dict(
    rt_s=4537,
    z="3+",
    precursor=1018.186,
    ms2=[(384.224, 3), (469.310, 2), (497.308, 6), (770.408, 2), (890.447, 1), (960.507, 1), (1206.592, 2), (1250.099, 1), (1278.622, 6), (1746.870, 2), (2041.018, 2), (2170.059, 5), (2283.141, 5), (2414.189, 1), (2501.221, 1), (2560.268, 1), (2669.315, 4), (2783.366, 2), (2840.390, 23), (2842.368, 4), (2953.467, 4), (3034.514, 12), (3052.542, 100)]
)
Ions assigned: y8 (960.507), y15 (1746.870), y17 +FF (2041.018), y18 +E (2170.059), y19 +I (2283.141), y20²⁺ +E (1206.592), y21²⁺ +S (1250.099), y22²⁺ +G (1278.622), y23 +L (2669.315), y24 +N (2783.366), y25 +G (2840.390), y26 +I (2953.467), b4 (384.224), b5 +L (497.308), b8 +GSE (770.408), a5 (469.310), prec (3052.542)
Assignment: VIGNLGSEIEFFSVDEKLDEIKEEQGK, 0.90
Formula: C135H214N32O48
Monoisotopic mass: 3051.5288 Da
Matched intensity: 89%
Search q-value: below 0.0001
From protein: Nucleotide-binding universal stress protein, UspA family (SAMN05444388_104354, A0A1M5MY90)
Protein positions: 173-199
Species: Flavobacterium johnsoniae
Neutral mass: 3051.536 Da
Residues whose order the peaks leave open: S13-D19, E20-K27

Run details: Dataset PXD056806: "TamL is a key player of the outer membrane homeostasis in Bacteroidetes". The biological source of the sample is Flavobacterium johnsoniae. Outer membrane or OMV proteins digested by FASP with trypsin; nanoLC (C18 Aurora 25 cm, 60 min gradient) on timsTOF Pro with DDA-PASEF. Recorded for this sample: medium: CYE medium. The protein sample was treated with trypsin for digestion. For these measurements the instrument was timsTOF Pro.